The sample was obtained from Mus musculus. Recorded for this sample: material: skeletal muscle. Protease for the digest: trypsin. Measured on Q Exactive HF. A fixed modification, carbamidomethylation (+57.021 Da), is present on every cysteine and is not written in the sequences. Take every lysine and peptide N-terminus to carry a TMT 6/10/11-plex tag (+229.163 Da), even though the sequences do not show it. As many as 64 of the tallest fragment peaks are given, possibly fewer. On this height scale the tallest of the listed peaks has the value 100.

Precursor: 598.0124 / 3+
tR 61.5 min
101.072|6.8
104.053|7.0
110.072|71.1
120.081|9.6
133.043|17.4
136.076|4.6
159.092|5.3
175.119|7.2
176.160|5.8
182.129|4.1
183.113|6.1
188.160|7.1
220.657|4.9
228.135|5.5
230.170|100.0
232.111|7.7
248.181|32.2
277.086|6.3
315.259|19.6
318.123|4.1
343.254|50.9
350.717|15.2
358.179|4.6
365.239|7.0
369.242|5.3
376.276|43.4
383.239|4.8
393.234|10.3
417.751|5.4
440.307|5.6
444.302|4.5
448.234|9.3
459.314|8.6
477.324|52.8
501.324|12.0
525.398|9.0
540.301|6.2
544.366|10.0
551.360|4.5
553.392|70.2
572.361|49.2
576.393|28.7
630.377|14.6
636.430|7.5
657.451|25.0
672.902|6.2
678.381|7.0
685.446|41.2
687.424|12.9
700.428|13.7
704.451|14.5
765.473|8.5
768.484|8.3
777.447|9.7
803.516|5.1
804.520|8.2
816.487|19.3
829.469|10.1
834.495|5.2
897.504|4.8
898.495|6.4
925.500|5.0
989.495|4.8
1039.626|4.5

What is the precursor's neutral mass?
The calculation (m/z − 1.00728) × 3 returns 1791.015 Da.

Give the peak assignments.
230.17 cleaved tag; 553.39 b(3); 477.32 y(2); 343.25 b(1); 376.28 y(1); 576.39 y(3); 315.26 a(1); 133.04 C(cam) immonium; 704.45 y(4); 700.43 b(4); 687.42 y(4)-NH3; 829.47 b(5); 525.40 a(3); 459.31 y(2)-H2O; 765.47 b(5)-CH4SO; 636.43 b(4)-CH4SO; 104.05 M immonium; 101.07 Q immonium; 440.31 b(2); 803.52 y(5); 925.50 b(6)-CH4SO; 989.50 b(6); 358.18 internal PLM[+15.9949]

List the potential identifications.
LPLM[+15.9949]ECVQVTK, 99%

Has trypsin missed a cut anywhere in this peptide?
Count: 0.

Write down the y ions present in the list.
y1, y2, y3, y4 and y5.

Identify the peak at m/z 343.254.
You are looking at b(1) at m/z 343.254, which corresponds to the first residue (L), charge 1+.

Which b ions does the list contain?
b1, b2, b3, b4, b5 and b6.